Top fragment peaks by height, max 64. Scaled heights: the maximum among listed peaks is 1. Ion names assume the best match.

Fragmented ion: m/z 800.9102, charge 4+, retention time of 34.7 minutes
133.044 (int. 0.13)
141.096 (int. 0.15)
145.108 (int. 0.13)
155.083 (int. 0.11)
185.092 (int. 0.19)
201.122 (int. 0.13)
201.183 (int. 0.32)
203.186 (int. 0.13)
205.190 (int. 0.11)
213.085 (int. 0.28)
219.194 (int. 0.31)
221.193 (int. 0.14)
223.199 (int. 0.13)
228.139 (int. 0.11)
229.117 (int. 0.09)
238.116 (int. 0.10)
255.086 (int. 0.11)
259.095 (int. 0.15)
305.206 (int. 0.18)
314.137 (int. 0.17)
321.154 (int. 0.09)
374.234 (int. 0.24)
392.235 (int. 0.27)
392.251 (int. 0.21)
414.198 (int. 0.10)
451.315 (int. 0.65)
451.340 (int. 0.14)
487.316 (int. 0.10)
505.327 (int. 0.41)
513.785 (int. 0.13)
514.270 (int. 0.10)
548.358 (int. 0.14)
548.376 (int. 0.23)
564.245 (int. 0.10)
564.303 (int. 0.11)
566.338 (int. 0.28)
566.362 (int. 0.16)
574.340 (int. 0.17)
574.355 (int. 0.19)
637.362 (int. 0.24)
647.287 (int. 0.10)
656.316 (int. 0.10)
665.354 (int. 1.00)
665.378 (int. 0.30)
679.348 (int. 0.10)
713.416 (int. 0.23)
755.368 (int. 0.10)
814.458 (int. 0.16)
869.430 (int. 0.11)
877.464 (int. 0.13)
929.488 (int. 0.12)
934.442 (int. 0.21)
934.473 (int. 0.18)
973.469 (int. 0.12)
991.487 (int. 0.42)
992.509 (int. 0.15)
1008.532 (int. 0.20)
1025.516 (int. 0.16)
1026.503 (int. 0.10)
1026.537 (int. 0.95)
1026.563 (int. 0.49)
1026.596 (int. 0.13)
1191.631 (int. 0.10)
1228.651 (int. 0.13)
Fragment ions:
y1 +K(itraq8)	451.315
y2 +D	566.338
y3 +F	713.416
y4 +T	814.458
y5 +D	929.488
y6 +P	1026.537
y7^2 +T	564.303
y8 +T	1228.651
b1 +(itraq8)-S	392.251
b2 +L	505.327
b3 +C(cam)	665.354
b6 +PN(deam)G	934.473
b7 +G	991.487
y6-18	1008.532
y13-17^2	869.430
b2-18	487.316
b7-18	973.469
a3	637.362
internal-GP	155.083
internal-PN(deam)-28	185.092
internal-TV	201.122
internal-PN(deam)	213.085
internal-LD	229.117
internal-TPD	314.137
internal-ANLD	414.198
imm. C(cam)	133.044
Interpretation: (itraq8)-SLC(cam)PN(deam)GGPGTTVANLDLTTPDTFDK(itraq8)
Chance of being right: 0.95
Close rivals: -
Formula: C124[13C]14H222N34[15N]2O48S; Calculated mass: 3199.6168 Da; Error: -1.6 ppm; Share of listed intensity explained: 52%; Protein's organism: Arachis hypogaea; Observed mass: 3199.612 Da

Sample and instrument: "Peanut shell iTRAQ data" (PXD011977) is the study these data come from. The biological material was derived from Arachis hypogaea. Experimental condition: run type: fraction series; material: shell; extract: high-pH reversed-phase peptide fraction; itraq channels: mixed treatment conditions. Proteolytic enzyme: trypsin. Spectra were acquired on TripleTOF 5600.